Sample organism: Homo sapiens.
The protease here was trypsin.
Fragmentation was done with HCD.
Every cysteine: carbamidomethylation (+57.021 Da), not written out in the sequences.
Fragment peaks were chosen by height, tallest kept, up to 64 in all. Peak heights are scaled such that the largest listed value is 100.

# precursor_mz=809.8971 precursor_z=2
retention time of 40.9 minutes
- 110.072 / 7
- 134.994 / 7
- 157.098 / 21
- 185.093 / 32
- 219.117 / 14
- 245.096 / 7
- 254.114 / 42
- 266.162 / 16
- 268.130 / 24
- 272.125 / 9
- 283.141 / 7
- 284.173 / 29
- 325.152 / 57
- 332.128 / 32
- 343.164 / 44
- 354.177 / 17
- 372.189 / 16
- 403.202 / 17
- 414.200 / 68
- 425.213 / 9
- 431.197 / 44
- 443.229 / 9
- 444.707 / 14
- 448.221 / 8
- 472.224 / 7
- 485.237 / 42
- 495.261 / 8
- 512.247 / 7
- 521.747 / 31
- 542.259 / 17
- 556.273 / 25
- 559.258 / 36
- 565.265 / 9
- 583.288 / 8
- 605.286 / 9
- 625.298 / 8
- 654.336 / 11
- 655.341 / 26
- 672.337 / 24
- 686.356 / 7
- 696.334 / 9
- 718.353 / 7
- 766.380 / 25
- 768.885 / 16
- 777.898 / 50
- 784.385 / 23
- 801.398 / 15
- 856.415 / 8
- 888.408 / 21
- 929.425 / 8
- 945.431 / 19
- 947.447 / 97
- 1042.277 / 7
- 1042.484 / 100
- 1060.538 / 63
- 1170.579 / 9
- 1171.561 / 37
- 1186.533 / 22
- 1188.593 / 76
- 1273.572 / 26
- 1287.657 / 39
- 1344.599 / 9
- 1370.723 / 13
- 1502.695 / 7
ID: SPM[Oxidation]VQIYELEEHK (0.99)
Calculated mass: 1617.7709 Da
Mass error: +5.4 ppm
Cleavages seen: 10 of 12
Source protein: 5'-AMP-activated protein kinase subunit gamma-2 (PRKAG2, Q9UGJ0)
Location: 333-345
Species: Homo sapiens
Precursor neutral mass: 1617.780 Da
Explained peaks: 110.07: immonium H; 157.10: a2; 185.09: b2; 245.10: int. PM[Oxidation]; 266.16: y2-H2O; 268.13: b3-CH4SO; 284.17: y2; 332.13: b3; 403.20: a4; 431.20: b4; 472.22: int. PM[Oxidation]VQ; 495.26: b5-CH4SO; 542.26: y4; 559.26: b5; 654.34: b6-H2O; 655.34: y5; 672.34: b6; 766.38: y12++; 777.90: precursor-CH4SO++; 784.39: y6; 929.43: y7-H2O; 947.45: y7; 1060.54: y8; 1170.58: y9-H2O; 1171.56: y9-NH3; 1188.59: y9; 1287.66: y10